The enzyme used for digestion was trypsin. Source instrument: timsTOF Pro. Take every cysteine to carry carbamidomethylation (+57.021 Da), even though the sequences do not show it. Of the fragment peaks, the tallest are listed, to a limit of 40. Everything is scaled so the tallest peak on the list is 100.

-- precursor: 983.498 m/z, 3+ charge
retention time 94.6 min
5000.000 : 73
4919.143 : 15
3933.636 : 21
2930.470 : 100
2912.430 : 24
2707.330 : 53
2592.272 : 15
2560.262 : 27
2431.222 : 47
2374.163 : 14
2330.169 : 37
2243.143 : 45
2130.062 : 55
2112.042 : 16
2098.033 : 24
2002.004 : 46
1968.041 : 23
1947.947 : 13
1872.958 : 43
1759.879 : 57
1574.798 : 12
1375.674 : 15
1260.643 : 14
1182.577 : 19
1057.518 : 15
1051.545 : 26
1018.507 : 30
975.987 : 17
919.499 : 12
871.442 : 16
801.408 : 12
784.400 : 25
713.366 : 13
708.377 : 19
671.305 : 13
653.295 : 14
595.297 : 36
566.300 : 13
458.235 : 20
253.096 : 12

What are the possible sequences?
QLFETSLQELGQQSVEIFYLHAPDR
Confidence in the match: firm, 99%

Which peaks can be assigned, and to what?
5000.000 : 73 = ?
4919.143 : 15 = ?
3933.636 : 21 = ?
2930.470 : 100 = ?
2912.430 : 24 = ?
2707.330 : 53 = y23
2592.272 : 15 = ?
2560.262 : 27 = y22
2431.222 : 47 = y21
2374.163 : 14 = ?
2330.169 : 37 = y20
2243.143 : 45 = y19
2130.062 : 55 = y18
2112.042 : 16 = y18-H2O
2098.033 : 24 = ?
2002.004 : 46 = y17
1968.041 : 23 = ?
1947.947 : 13 = ?
1872.958 : 43 = y16
1759.879 : 57 = y15
1574.798 : 12 = y13
1375.674 : 15 = ?
1260.643 : 14 = y10
1182.577 : 19 = ?
1057.518 : 15 = ?
1051.545 : 26 = ?
1018.507 : 30 = y8
975.987 : 17 = ?
919.499 : 12 = ?
871.442 : 16 = y7
801.408 : 12 = b7-H2O
784.400 : 25 = ?
713.366 : 13 = ?
708.377 : 19 = y6
671.305 : 13 = ?
653.295 : 14 = ?
595.297 : 36 = y5
566.300 : 13 = y9++
458.235 : 20 = y4
253.096 : 12 = ?
Probable co-eluting peptide: HDIISFAMPYMIQIMR, charge 2, m/z 983.50; its peaks: 713.366 is b6, 784.400 is b7, 1051.545 is y8, 1182.577 is y9